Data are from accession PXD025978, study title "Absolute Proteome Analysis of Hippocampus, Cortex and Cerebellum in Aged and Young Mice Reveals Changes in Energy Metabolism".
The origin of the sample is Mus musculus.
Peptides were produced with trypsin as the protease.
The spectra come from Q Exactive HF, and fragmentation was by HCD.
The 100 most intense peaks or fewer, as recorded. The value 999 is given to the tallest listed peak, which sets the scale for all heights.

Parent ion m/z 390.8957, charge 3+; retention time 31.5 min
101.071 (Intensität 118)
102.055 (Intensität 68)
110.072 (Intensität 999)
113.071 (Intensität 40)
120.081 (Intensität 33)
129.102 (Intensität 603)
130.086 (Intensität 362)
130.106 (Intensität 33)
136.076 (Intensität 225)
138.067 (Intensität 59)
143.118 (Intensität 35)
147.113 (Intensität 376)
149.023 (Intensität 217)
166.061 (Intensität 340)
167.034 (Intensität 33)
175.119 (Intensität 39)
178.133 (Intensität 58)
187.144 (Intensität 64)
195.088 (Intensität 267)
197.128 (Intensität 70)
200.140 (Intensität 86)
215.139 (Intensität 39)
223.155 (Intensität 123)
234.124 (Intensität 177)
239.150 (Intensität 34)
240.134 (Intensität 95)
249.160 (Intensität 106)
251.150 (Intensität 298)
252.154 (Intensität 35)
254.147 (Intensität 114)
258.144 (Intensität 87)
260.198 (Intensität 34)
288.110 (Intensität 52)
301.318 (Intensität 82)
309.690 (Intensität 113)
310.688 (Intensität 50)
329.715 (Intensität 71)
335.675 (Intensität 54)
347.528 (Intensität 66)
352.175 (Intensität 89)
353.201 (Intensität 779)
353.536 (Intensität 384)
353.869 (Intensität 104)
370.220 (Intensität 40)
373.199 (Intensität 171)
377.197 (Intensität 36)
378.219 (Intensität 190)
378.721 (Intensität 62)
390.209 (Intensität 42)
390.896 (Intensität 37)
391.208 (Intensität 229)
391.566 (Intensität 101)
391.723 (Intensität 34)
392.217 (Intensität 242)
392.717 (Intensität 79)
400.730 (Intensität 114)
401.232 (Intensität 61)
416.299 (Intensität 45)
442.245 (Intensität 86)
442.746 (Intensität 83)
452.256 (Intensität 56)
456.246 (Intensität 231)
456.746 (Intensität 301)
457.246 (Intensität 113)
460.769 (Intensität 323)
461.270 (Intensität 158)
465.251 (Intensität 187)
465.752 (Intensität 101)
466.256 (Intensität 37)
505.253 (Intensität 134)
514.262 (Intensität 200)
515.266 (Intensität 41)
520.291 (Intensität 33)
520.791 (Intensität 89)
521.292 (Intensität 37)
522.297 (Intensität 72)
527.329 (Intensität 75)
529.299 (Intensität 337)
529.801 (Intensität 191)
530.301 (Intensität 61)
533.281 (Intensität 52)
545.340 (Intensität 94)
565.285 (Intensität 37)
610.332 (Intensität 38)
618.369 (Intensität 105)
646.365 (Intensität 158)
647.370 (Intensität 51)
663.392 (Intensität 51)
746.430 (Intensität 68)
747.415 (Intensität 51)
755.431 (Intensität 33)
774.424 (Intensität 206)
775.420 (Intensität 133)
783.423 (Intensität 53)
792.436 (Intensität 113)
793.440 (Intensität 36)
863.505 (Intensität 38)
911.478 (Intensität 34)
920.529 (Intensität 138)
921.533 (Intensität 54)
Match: IHGGVRYLQK
Confidence: near certain
Competing matches: nothing close
Modified residues: none
Calculated mass: 1169.6669 Da
Share of listed intensity explained: 47%
Bonds covered: 6 of 9
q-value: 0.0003
Species: Mus musculus
Observed mass: 1169.665 Da
Specificity: one end was not made by the enzyme
Fragment assignments: y1 147.11; y7 863.51; y8 920.53; y8++ 460.77; y9++ 529.30; y9+++ 353.20; b2 251.15; b6++ 310.69; b7 783.42; y1-H2O 129.10; y1-NH3 130.09; y2-NH3 258.14; y8-NH3++ 452.26; a2 223.16; a7 755.43; prec+++ 390.90; internal GGVR 370.22; imm. Q 101.07; imm. H 110.07; imm. Y 136.08; y1-H2O isotope 130.11; b2 isotope 252.15; y9+++ isotope 353.54; y9+++ 2nd isotope 353.87; y8++ isotope 461.27; y9++ isotope 529.80; y9++ 2nd isotope 530.30; y8 isotope 921.53